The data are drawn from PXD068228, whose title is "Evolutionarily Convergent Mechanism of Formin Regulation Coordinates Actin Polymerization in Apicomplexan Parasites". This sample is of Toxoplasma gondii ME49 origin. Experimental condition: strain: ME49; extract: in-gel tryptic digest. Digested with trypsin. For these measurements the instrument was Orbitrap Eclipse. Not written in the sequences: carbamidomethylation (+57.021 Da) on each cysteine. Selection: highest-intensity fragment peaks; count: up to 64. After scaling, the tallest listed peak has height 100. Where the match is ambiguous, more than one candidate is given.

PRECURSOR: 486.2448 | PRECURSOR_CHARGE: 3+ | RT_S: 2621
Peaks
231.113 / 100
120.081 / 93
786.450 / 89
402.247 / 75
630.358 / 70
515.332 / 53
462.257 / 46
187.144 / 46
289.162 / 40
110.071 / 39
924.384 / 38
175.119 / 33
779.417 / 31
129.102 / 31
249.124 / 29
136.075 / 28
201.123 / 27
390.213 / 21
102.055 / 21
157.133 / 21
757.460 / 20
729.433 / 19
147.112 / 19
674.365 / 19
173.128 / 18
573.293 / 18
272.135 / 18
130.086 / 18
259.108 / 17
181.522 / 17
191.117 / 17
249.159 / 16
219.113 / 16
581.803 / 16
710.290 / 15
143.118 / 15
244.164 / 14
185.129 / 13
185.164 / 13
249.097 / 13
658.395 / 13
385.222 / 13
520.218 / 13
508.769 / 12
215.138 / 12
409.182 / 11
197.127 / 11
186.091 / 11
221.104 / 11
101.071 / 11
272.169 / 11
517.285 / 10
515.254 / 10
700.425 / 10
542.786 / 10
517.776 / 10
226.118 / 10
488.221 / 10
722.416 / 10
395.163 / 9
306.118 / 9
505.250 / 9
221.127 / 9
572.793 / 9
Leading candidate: EFEQHGVDIINR
Match confidence: 0.99
Monoisotopic mass: 1455.7106 Da
Share of listed intensity explained: 51%
Bonds covered: 8 of 11
From protein: Actin-related protein ARP4A (ARP4A, S8F7M5)
Location: 713-724
Peak identities: 101.071 = imm. Q, 102.055 = a1+, 110.071 = imm. H, 120.081 = imm. F, 175.119 = y1+, 249.124 = a2+, 259.108 = b2-H2O+, 272.135 = y2-NH3+, 289.162 = y2+, 385.222 = y3-NH3+, 402.247 = y3+, 409.182 = internal HGVD, 462.257 = y8++, 515.332 = y4+, 517.285 = y9-H2O++, 517.776 = y9-NH3++, 581.803 = y10-H2O++, 630.358 = y5+, 710.290 = b6-H2O+, 729.433 = y6+, 786.450 = y7+, 924.384 = b8-H2O+